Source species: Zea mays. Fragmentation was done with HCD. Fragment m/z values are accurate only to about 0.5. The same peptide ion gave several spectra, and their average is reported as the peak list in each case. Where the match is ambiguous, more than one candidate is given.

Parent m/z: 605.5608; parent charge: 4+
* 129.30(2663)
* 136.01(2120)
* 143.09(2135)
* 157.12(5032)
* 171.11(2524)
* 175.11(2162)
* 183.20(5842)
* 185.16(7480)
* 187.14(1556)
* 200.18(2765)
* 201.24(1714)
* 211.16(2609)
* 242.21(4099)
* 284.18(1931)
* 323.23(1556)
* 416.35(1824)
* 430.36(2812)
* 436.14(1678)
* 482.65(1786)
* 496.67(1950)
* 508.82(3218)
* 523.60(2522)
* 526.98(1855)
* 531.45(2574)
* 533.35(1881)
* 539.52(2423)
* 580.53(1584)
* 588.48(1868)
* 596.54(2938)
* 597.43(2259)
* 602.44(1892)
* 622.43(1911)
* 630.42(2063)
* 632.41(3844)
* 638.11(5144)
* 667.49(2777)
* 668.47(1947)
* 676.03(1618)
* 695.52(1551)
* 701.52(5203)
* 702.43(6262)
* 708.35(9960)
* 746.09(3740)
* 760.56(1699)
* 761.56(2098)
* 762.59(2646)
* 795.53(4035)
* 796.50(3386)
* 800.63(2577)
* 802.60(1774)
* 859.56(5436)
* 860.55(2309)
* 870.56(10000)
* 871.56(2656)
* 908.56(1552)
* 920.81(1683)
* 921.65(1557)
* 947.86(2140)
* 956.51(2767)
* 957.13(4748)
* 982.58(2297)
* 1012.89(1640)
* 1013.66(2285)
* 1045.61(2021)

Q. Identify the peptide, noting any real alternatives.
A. LALPLAGGHVTDNDGEGTAERPTK
Certainty: near certain, 99%

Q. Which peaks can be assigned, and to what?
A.
mz,ion
630.42,y5
701.52,y6
802.60,y7
859.56,y8
430.36,y8^2
1045.61,y10
523.60,y10^2
638.11,y12^2
695.52,y13^2
795.53,y15^2
956.51,y19^2
676.03,y20^3
708.35,y21^3
185.16,b2
800.63,b17-18^2
157.12,a2
746.09,y14^2 or y22^3
860.55,y8 13C

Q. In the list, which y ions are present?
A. y5, y6, y7, y8, y10, y12, y13, y15, y19, y20 and y21.